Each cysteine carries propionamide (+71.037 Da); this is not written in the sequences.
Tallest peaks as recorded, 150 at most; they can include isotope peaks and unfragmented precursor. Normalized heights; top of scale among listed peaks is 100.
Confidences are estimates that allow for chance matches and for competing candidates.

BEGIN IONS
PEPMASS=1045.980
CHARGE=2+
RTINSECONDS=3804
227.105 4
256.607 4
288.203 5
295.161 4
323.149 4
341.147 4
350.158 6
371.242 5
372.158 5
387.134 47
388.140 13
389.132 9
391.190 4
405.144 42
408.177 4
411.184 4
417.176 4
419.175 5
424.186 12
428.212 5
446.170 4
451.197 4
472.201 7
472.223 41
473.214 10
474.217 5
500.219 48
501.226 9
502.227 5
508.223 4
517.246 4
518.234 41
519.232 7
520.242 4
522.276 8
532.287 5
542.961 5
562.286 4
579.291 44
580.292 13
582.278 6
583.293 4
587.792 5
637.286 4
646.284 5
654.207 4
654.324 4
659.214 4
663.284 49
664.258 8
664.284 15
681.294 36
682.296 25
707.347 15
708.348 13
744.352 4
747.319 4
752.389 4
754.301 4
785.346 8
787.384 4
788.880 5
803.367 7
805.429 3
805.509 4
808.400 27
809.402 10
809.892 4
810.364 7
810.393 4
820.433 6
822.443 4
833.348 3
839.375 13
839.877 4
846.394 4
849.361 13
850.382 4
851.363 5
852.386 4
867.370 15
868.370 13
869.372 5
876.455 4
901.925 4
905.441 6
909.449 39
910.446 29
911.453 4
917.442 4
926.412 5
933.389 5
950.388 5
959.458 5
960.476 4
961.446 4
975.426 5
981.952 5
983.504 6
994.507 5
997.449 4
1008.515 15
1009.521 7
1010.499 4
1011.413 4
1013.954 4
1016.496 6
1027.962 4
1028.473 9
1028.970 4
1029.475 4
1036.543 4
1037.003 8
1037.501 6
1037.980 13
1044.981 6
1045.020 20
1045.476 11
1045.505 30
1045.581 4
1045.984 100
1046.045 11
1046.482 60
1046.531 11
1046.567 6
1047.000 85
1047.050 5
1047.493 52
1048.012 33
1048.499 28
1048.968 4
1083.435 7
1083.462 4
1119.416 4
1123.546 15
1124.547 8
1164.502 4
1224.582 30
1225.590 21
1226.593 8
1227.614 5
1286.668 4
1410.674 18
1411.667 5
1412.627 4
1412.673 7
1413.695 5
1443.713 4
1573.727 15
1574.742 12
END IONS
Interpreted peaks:
mz,ion
288.203,y2+
522.276,y4+
579.291,y5+
707.347,y6+
808.400,y7+
909.449,y8+
1008.515,y9+
1123.546,y10+
562.286,y10++
1224.582,y11+
1410.674,y12+
1573.727,y13+
787.384,y13++
917.442,y15++
405.144,b3+
518.234,b4+
681.294,b5+
867.370,b6+
1083.435,b8+
371.242,y3-CH4SO+
341.147,b3-CH4SO+
387.134,b3-H2O+
500.219,b4-H2O+
663.284,b5-H2O+
664.258,b5-NH3+
849.361,b6-H2O+
1164.502,b9-H2O+
839.375,a6+
1045.984,precursor++
451.197,int(YWT)
502.227,int(WTDV)
388.140,b3-H2O+ iso1
501.226,b4-H2O+ iso1
580.292,y5+ iso1
664.284,b5-H2O+ iso1
682.296,b5+ iso1
708.348,y6+ iso1
809.402,y7+ iso1
868.370,b6+ iso1
869.372,b6+ iso2
910.446,y8+ iso1
911.453,y8+ iso2
1009.521,y9+ iso1
1046.482,precursor++ iso1
1124.547,y10+ iso1
1225.590,y11+ iso1
1226.593,y11+ iso2
1411.667,y12+ iso1
1412.673,y12+ iso2
1574.742,y13+ iso1
Peptide: EQM(+15.99)IYWTDVTTQGSM(+15.99)IR - almost certain, 99%
Monoisotopic mass: 2089.9449 Da; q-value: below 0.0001; Source protein: Prolow-density lipoprotein receptor-related protein 1 (LRP1, Q07954); Residues: 3068-3084; Precursor neutral mass: 2089.945 Da

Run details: Biological source: Homo sapiens. Experimental condition: material: cerebral cortex; clinical group: chronic traumatic encephalopathy; extract: sarkosyl-insoluble fraction. The sample was digested using trypsin. MS used: timsTOF Pro.